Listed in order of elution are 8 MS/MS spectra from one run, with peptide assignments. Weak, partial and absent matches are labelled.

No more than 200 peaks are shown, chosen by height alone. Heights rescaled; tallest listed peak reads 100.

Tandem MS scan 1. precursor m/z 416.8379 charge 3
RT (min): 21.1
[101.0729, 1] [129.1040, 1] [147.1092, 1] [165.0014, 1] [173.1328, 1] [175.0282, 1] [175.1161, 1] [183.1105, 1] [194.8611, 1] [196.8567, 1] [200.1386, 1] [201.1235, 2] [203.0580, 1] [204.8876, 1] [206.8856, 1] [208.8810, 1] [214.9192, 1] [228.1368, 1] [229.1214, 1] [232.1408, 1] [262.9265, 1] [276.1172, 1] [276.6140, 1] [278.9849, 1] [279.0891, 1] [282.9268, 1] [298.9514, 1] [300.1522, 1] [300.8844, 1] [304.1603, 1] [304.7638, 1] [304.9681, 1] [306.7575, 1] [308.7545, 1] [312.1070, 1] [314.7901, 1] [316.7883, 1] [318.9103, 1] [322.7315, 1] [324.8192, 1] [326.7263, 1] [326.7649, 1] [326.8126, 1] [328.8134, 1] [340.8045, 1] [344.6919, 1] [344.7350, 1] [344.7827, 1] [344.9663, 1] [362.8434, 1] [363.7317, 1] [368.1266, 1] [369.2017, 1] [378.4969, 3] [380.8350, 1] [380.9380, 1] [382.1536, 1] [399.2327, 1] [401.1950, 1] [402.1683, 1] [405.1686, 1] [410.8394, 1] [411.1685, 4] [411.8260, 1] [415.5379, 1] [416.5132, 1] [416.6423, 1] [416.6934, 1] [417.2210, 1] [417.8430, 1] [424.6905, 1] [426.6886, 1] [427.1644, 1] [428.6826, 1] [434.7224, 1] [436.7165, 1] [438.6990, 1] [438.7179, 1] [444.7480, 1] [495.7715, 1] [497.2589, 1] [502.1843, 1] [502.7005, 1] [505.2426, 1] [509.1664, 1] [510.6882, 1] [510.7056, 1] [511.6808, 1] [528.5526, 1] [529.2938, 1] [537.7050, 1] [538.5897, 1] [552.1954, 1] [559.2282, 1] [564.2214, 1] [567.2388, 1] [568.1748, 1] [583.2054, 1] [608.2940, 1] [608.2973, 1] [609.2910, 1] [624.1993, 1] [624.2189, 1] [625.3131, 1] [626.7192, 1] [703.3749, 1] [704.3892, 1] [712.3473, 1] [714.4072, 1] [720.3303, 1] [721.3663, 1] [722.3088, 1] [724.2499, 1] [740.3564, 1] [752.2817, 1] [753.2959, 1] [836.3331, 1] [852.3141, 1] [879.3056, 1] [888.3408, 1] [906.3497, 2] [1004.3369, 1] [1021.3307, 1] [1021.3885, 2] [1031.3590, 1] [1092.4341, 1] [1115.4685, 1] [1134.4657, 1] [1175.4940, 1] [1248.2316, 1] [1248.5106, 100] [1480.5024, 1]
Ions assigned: nothing assigned
Interpretation: unidentified

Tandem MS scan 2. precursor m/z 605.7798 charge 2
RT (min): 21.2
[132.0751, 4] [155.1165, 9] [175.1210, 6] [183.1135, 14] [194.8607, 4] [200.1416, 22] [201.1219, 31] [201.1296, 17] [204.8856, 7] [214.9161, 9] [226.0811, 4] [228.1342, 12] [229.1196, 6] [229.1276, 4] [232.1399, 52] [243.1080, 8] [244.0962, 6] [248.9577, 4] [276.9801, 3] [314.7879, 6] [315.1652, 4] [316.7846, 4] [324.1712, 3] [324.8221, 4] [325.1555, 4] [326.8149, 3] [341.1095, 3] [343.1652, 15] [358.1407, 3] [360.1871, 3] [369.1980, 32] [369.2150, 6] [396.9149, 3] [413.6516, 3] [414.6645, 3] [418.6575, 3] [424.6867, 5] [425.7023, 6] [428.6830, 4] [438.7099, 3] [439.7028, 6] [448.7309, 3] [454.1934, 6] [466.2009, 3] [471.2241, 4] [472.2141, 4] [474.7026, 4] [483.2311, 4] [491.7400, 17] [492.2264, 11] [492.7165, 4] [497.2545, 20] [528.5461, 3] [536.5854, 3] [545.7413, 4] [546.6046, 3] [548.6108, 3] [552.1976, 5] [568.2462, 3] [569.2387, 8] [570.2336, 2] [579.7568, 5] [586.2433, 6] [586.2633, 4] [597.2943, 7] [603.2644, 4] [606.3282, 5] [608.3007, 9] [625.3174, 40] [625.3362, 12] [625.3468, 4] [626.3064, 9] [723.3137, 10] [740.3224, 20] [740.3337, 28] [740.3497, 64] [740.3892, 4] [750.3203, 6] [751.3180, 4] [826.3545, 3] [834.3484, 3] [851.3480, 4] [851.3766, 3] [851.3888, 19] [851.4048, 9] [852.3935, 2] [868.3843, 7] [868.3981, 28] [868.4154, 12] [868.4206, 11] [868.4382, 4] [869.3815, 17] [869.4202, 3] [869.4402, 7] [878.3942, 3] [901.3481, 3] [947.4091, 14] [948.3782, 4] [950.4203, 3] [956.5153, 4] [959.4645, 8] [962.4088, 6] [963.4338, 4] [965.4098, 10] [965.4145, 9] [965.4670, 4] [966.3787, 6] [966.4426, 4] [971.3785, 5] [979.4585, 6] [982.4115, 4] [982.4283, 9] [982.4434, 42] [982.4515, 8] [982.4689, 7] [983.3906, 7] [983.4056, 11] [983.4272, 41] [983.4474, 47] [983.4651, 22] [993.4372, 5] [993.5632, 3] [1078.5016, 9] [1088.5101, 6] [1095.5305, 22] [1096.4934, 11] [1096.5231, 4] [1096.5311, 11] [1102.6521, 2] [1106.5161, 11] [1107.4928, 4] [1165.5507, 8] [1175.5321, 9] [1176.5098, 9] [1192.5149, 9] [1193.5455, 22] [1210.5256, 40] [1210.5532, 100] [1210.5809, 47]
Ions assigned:
y(1): 175.12
a(2): 201.12
b(2): 229.12
y(2): 232.14
a(3): 315.17
b(3)-H2O: 325.16
b(3): 343.17
y(3): 369.20
y(7)-H2O²⁺: 425.70
b(4)-NH3: 454.19
b(4): 471.22
y(4): 497.25
b(5)-H2O: 568.25
b(5): 586.24
y(5)-NH3: 608.30
y(5): 625.32
y(6)-NH3: 723.31
y(6): 740.35
y(7)-NH3: 851.39
y(7)-NH3 13C: 852.39
y(7): 868.40
b(8)-NH3: 962.41
y(8)-NH3: 965.41
y(8): 982.44
y(9)-NH3: 1078.50
y(9): 1095.53
y(9) 13C: 1096.53
precursor: 1210.55
Interpretation: N[Deamidated]LNQDQQHGR
Confidence: 0.50
Could also be: NLN[Deamidated]QDQQHGR 0.45

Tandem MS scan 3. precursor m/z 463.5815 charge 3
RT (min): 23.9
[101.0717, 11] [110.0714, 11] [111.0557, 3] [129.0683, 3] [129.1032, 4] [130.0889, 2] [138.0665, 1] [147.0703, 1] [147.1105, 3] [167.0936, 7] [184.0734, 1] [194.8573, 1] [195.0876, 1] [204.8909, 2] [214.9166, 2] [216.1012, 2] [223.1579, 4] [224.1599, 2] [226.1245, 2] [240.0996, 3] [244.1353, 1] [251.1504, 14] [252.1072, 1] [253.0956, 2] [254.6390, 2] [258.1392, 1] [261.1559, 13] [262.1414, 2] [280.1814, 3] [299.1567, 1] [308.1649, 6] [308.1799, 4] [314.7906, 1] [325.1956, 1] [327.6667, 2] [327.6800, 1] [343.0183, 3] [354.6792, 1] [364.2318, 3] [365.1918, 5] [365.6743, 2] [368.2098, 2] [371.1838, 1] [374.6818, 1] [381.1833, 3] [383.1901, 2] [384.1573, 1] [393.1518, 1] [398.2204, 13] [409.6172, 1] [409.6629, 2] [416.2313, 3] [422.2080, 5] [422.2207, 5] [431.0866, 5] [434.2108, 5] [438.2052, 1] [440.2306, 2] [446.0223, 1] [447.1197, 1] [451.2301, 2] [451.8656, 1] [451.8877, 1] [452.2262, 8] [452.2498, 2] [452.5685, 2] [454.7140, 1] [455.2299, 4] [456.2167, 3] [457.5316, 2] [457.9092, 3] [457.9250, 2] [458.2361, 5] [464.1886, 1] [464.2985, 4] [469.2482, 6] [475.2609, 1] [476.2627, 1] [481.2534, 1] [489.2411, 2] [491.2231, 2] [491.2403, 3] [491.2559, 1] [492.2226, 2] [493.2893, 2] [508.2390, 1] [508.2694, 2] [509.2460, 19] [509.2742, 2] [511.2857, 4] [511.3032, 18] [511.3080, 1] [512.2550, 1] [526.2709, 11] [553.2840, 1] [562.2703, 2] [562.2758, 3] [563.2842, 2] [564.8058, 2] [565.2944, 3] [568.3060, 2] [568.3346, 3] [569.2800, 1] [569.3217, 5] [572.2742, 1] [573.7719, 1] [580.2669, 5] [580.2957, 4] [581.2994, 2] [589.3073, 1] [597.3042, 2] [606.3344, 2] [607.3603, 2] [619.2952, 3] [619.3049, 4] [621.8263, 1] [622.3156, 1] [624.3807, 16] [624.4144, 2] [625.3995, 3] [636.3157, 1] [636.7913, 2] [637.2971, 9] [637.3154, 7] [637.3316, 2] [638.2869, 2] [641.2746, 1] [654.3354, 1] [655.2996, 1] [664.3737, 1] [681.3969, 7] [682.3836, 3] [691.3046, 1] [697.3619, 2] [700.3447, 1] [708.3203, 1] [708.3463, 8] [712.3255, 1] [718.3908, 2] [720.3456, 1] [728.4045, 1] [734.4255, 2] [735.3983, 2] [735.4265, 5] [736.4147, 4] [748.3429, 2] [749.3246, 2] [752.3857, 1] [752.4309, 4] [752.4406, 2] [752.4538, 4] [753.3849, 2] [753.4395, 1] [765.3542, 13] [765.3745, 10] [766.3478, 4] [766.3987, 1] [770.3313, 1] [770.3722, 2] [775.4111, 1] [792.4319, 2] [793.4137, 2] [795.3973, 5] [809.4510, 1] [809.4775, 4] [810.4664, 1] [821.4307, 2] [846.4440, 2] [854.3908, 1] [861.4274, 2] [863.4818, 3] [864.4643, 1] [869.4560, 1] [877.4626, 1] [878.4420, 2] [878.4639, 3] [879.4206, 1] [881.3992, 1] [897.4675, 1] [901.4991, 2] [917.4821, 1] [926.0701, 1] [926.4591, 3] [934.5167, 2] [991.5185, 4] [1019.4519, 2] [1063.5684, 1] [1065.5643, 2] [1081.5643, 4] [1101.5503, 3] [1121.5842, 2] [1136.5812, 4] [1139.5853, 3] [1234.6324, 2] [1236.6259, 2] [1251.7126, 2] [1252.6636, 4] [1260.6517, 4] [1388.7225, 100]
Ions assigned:
immonium Q: 101.07
immonium H: 110.07
y(1)-H2O: 129.10
y(1): 147.11
a(1): 167.09
b(1): 195.09
y(2): 261.16
a(2): 280.18
b(2): 308.16
int LLH: 364.23
b(3): 365.19
y(6)-NH3²⁺: 368.21
y(3)-NH3: 381.18
b(7)²⁺: 383.19
y(3): 398.22
b(4): 422.22
precursor-NH3³⁺: 457.91
y(8)-H2O²⁺: 475.26
a(5): 481.25
b(5)-H2O: 491.24
y(4)-H2O: 493.29
b(5): 509.25
y(4): 511.30
b(10)²⁺: 564.81
y(11)-NH3²⁺: 589.31
y(5)-NH3: 607.36
b(6)-H2O: 619.30
b(11)²⁺: 621.83
y(5): 624.38
b(6): 637.30
y(6)-NH3: 735.43
b(7)-NH3: 748.34
y(6): 752.43
b(7): 765.35
b(8)-NH3: 861.43
y(7)-NH3: 863.48
b(8): 878.46
b(9): 991.52
y(10)-H2O: 1063.57
y(10): 1081.56
Interpretation: [Carbamidomethyl]-HLGGSQQLLHNK
Confidence: 0.40
Could also be: H[Carbamidomethyl]LGGSQQLLHNK 0.30

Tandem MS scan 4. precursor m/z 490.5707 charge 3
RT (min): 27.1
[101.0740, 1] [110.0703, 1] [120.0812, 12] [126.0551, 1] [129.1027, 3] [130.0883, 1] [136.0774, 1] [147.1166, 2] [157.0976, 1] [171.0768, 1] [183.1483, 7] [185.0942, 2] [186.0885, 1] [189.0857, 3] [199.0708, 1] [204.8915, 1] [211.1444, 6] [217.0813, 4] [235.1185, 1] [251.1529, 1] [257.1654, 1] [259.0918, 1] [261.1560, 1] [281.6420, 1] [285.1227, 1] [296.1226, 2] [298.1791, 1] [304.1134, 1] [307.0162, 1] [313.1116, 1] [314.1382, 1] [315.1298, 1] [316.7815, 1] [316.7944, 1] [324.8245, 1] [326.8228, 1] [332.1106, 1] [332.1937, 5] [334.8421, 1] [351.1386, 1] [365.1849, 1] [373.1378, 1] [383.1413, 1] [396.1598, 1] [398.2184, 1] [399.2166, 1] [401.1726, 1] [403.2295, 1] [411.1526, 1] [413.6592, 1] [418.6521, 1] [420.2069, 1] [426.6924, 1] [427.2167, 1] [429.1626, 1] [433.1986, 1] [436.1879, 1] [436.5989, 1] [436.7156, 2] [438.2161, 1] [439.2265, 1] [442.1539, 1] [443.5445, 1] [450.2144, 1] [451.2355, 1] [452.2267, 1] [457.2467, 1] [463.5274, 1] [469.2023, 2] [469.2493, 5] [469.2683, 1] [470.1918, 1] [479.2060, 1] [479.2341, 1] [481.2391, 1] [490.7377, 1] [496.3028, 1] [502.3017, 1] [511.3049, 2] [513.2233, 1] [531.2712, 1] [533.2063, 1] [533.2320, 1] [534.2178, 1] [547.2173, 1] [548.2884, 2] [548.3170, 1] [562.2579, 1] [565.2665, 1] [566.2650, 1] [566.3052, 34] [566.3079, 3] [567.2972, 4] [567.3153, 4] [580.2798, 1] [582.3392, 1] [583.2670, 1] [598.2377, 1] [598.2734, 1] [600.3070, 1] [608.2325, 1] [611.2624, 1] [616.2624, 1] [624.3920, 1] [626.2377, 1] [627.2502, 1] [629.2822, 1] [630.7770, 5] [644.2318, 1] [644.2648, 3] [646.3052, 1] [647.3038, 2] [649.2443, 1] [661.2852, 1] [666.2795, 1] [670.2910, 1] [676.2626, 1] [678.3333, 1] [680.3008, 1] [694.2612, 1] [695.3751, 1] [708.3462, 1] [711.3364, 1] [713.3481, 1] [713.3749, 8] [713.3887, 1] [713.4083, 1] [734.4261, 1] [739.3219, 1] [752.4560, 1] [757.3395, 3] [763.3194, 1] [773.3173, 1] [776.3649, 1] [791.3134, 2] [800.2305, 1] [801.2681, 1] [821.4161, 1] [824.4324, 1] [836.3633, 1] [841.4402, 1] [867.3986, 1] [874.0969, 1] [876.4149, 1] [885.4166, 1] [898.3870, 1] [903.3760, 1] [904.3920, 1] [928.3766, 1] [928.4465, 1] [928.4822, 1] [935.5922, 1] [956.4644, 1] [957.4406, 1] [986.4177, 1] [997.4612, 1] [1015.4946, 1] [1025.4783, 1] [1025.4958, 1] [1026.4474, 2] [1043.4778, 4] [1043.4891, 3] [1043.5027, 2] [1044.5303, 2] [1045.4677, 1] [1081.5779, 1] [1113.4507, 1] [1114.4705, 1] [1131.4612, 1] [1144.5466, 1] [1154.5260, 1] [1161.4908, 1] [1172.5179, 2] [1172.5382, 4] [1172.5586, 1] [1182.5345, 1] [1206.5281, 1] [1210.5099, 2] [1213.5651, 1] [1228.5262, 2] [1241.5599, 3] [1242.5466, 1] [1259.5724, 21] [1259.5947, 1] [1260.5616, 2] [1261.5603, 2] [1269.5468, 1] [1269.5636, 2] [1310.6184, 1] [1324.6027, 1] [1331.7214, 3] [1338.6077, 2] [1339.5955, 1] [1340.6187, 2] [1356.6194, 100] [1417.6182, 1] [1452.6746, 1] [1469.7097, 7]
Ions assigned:
immonium H: 110.07
immonium F: 120.08
y(1)-H2O: 129.10
y(1)-NH3: 130.09
int PS-CO: 157.10
a(2): 183.15
int PS: 185.09
int GQ: 186.09
int SE-CO: 189.09
int SE-H2O: 199.07
b(2): 211.14
int SE: 217.08
int PH: 235.12
int PSE-H2O: 296.12
b(3): 298.18
int SES: 304.11
int PSE: 314.14
int ESS[Formyl]: 332.11
y(3): 332.19
b(4): 427.22
y(4)-NH3: 452.23
y(4): 469.25
y(5): 566.31
b(11)²⁺: 598.27
b(6)-H2O: 611.26
b(6): 629.28
y(6): 713.37
b(7)-H2O: 739.32
b(7): 757.34
y(7): 841.44
y(8): 956.46
y(9)-H2O: 1025.48
y(9): 1043.49
y(10)-H2O: 1154.53
y(10): 1172.54
y(11)-H2O: 1241.56
y(11)-NH3: 1242.55
y(11): 1259.57
y(12)-H2O: 1338.61
y(12): 1356.62
precursor: 1469.71
Interpretation: LPSESS[Formyl]QFPHGQK
Confidence: 0.80
Could also be: LPSES[Formyl]SQFPHGQK 0.10

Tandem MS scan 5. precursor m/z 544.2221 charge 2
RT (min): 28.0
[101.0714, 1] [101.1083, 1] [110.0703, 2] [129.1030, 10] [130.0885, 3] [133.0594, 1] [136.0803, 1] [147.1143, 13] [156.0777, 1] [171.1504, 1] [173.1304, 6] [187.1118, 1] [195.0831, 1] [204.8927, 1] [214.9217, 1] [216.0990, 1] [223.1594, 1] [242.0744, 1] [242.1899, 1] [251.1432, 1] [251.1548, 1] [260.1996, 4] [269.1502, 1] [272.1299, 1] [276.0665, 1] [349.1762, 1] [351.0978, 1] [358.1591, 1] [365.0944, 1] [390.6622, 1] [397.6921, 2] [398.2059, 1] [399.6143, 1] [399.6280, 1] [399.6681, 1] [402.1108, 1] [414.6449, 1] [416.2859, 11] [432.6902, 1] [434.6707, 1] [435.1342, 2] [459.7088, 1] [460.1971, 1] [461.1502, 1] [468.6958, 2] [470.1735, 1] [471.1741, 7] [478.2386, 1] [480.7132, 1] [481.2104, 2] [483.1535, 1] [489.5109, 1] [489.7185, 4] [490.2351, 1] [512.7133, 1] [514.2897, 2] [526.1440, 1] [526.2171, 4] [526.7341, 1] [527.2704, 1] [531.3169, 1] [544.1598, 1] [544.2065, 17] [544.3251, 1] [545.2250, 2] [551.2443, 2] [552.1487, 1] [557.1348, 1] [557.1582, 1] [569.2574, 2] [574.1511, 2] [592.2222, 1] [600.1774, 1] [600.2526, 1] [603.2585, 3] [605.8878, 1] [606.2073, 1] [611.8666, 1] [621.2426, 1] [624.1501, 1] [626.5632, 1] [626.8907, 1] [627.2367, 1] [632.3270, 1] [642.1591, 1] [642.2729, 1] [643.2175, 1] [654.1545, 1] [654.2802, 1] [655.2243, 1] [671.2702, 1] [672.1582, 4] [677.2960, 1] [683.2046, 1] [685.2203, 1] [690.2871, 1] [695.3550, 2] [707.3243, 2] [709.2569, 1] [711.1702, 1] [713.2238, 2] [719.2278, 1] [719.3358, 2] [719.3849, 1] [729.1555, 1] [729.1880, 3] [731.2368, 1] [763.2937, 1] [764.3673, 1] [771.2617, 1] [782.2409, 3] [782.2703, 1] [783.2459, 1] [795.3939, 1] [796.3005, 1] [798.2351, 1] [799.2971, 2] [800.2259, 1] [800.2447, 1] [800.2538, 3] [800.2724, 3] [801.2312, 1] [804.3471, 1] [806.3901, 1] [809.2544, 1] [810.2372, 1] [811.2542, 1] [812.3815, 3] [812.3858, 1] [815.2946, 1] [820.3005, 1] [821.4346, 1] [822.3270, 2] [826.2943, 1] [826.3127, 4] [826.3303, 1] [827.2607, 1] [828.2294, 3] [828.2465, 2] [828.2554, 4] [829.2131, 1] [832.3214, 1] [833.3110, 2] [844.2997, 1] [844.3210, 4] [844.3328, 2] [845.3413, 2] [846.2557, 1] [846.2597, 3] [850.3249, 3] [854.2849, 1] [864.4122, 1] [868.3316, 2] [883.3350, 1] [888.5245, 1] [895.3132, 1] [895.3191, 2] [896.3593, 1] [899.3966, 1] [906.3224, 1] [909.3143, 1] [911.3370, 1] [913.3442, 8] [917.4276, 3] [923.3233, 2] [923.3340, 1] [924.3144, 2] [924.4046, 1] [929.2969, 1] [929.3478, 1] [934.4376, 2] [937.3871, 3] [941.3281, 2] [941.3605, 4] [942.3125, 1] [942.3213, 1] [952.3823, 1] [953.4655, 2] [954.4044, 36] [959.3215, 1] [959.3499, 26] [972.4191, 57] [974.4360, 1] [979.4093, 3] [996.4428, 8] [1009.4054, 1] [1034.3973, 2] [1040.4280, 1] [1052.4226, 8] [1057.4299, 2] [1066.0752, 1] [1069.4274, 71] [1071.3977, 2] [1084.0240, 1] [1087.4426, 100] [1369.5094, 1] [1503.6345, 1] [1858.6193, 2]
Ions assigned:
immonium K: 101.11
y(1)-H2O: 129.10
y(1)-NH3: 130.09
y(1): 147.11
y(2): 260.20
b(2): 276.07
y(8)-H2O²⁺: 397.69
b(4)-H2O: 402.11
y(4): 416.29
y(5)-H2O: 551.24
y(5): 569.26
b(6)-H2O: 654.15
b(6): 672.16
b(7)-H2O: 711.17
b(7): 729.19
a(8): 800.25
b(8)-H2O: 810.24
y(8): 812.38
b(8): 828.25
a(9): 913.34
b(9)-H2O: 923.32
b(9): 941.33
y(9)-H2O: 954.40
y(9): 972.42
precursor: 1087.44
Interpretation: DC[Carbamidomethyl]GSVDGVIK and a calcium ion in place of two protons (+37.947 Da), position not fixed by the fragments
Confidence: 0.90
Could also be: -

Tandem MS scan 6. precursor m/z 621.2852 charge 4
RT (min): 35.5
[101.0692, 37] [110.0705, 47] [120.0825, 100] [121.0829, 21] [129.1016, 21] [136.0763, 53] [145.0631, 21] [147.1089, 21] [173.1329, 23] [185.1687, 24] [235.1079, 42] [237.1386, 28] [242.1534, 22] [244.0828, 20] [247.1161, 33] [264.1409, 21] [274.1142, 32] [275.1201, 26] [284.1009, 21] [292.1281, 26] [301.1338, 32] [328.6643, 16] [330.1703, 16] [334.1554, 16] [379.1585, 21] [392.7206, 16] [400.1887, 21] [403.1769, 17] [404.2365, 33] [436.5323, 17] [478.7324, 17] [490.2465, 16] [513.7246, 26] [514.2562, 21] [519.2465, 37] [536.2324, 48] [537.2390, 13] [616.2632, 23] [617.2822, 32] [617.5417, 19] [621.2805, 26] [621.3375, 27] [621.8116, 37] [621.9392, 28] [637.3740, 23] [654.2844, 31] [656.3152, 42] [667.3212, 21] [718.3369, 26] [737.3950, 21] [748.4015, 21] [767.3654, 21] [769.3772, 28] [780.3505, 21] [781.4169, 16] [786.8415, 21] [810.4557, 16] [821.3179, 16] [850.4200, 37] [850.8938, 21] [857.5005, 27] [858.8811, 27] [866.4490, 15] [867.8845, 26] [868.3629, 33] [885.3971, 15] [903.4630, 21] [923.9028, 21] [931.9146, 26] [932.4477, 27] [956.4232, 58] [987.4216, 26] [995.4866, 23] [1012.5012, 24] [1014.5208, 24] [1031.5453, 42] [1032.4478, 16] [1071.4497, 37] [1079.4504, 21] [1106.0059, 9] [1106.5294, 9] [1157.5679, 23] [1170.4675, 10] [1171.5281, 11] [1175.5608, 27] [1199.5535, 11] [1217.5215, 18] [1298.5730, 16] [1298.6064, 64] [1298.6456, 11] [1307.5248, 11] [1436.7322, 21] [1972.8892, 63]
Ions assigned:
immonium H: 110.07
immonium F: 120.08
immonium Y: 136.08
y(5)²⁺: 328.66
y(11)³⁺: 436.53
y(4): 519.25
y(9)²⁺: 536.23
y(11)²⁺: 654.28
y(5): 656.32
b(7): 748.40
y(14)-H2O²⁺: 858.88
y(14)²⁺: 867.88
y(7)-NH3: 868.36
y(7): 885.40
y(15)²⁺: 931.91
y(8): 956.42
b(9)-NH3: 995.49
b(9): 1012.50
y(9): 1071.45
b(10)-H2O: 1157.57
b(10): 1175.56
Interpretation: KGSFSIQYTYHVDANDHDQTR
Confidence: 0.90
Could also be: -
Formula: C107H156N32O37
Backbone bonds with an ion: 9 of 20
Termini: one end was not made by the enzyme
Order not shown by the fragments: K1-I6, Y8-T9, H11-V12, N15-D16, D18-R21

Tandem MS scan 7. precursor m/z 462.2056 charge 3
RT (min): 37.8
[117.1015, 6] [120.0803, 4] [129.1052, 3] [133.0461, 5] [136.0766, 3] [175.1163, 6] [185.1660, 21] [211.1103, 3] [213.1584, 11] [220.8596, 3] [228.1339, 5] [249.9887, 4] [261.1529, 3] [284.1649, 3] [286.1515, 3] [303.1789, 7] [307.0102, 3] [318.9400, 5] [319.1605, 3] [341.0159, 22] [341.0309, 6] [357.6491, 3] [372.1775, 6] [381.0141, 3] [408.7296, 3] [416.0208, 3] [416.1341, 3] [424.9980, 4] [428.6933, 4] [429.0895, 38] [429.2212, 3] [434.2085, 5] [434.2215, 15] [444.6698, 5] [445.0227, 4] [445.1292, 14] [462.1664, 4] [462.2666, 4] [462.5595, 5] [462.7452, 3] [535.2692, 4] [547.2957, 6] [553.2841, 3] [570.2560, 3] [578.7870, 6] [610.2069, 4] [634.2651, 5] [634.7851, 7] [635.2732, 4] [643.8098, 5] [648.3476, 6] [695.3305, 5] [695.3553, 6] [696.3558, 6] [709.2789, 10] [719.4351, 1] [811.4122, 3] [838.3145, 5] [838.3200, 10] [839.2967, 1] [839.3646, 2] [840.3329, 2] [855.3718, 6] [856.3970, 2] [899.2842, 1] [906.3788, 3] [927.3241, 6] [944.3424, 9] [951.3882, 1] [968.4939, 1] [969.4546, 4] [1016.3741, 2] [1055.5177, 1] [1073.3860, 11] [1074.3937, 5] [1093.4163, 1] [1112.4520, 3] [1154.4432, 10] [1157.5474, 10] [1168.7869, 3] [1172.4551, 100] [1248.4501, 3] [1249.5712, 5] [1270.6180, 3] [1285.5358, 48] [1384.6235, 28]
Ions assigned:
y(1): 175.12
a(2): 185.17
b(2): 213.16
y(2)-NH3: 286.15
y(2): 303.18
y(5)²⁺: 357.65
y(3): 434.22
y(4): 547.30
y(10)-H2O²⁺: 634.27
b(7): 838.31
y(7)-NH3: 927.32
y(7): 944.34
b(8): 951.39
y(8): 1073.39
y(8) 13C: 1074.39
y(9)-H2O: 1154.44
y(9): 1172.46
y(10): 1285.54
Interpretation: VLVEDDEIMQR and a calcium ion in place of two protons (+37.947 Da), position not fixed by the fragments
Confidence: 0.90
Could also be: -

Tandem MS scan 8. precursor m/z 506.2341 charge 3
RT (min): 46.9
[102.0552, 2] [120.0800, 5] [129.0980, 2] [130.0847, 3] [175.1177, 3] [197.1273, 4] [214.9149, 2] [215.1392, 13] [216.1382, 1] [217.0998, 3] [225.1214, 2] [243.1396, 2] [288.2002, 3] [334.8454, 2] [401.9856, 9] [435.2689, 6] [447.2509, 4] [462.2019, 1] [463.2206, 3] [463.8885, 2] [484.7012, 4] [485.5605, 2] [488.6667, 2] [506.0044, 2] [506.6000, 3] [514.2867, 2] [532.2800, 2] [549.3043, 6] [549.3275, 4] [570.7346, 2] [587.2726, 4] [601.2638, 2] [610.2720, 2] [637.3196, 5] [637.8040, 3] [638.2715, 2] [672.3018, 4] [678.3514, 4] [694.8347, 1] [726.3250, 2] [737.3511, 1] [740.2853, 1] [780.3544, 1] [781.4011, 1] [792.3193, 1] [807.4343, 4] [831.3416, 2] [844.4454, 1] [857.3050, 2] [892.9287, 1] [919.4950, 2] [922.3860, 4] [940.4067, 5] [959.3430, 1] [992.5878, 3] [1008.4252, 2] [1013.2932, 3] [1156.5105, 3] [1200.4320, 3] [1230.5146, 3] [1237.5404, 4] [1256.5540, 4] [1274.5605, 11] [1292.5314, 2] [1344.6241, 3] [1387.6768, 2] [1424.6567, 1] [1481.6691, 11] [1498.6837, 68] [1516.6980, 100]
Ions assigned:
a(1): 102.06
immonium F: 120.08
y(1): 175.12
a(2): 215.14
b(2)-H2O: 225.12
y(2): 288.20
y(3): 435.27
y(11)³⁺: 463.22
y(4)-NH3: 532.28
y(4): 549.30
y(5): 678.35
y(7): 919.50
y(10)-H2O: 1256.55
y(10): 1274.56
Interpretation: ELTSELQENFIR and a calcium ion in place of two protons (+37.947 Da), position not fixed by the fragments
Confidence: 0.75
Could also be: -

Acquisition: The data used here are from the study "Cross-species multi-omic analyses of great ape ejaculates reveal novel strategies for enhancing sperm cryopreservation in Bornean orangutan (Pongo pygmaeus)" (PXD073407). Species in the dataset: Pan troglodytes and Pongo pygmaeus. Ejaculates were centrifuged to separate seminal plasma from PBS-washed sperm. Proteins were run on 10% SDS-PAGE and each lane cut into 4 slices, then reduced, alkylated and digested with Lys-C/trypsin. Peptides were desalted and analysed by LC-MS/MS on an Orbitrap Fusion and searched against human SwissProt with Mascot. Conditions of this sample: material: seminal plasma. The proteins underwent trypsin digestion. Instrument for these spectra: Orbitrap Fusion.